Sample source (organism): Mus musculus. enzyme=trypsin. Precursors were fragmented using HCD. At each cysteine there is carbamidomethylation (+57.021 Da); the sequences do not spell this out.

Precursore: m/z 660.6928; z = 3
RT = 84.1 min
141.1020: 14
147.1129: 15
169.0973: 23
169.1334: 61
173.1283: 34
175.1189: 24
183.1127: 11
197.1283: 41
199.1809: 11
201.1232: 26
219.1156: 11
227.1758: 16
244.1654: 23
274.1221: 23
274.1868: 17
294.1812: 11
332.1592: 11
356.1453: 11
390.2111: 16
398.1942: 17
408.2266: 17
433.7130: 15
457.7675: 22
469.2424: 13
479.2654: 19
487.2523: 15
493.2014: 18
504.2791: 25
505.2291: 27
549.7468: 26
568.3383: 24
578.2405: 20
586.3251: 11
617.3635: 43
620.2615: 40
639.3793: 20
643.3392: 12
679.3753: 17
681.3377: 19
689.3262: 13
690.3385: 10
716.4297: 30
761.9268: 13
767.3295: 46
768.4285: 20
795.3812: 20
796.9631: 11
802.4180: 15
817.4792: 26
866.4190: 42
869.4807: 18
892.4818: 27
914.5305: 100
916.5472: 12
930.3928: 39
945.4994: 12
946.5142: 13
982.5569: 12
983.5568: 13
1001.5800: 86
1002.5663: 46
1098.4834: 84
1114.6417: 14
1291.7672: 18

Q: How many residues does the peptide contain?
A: 18 residues in total.

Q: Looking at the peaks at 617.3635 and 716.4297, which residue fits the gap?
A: The gap amounts to 99.0662; the matching residue is valine (V) at residue mass 99.0684.

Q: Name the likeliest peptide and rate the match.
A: LCNPPVNAISPTVITEVR
Confidence in the match: secure

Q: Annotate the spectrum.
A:
  175.1189 y1
  274.1221 b2
  274.1868 y2
  294.1812 int. PPV
  408.2266 int. NPPV
  457.7675 y8(2+)
  487.2523 y4-NH3
  504.2791 y4
  617.3635 y5
  681.3377 b6
  716.4297 y6
  795.3812 b7
  796.9631 y15(2+)
  817.4792 y7
  866.4190 b8
  914.5305 y8
  983.5568 y9-H2O
  1114.6417 y10